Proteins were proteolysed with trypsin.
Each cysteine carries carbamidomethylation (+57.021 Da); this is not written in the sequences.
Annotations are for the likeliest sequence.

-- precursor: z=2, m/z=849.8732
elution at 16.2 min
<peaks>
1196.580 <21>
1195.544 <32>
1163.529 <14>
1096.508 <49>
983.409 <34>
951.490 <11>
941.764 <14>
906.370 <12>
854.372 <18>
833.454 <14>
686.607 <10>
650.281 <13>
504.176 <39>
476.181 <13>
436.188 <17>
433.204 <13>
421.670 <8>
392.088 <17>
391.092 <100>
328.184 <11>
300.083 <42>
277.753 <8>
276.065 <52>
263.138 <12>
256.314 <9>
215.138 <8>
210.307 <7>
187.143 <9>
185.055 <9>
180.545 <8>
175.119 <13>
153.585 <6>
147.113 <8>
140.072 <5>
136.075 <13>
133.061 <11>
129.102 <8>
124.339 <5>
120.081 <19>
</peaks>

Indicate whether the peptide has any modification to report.
No, nothing to report.

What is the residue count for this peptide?
The peptide has 14 residues.

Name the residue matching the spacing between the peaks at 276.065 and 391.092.
Taking the difference yields 115.027, in agreement with aspartate (D), residue mass 115.027.

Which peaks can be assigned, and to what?
147.113 (y1 +K) | 436.188 (y3 +CE) | 650.281 (y5 +VD) | 854.372 (y7 +GF) | 983.409 (y8 +E) | 1096.508 (y9 +I) | 276.065 (b2 +DC) | 391.092 (b3 +D) | 504.176 (b4 +I) | 129.102 (y1-H2O) | 476.181 (a4) | 120.081 (imm(F))

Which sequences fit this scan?
#1 DCDIVIEGFVDCEK 0.99

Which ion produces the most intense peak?
m/z 391.092 is b3: the first 3 residues (DCD), charge 1+.

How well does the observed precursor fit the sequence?
The mass error is +2.5 ppm, as the calculated m/z is 849.8711.

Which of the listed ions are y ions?
y1, y3, y5, y7, y8 and y9.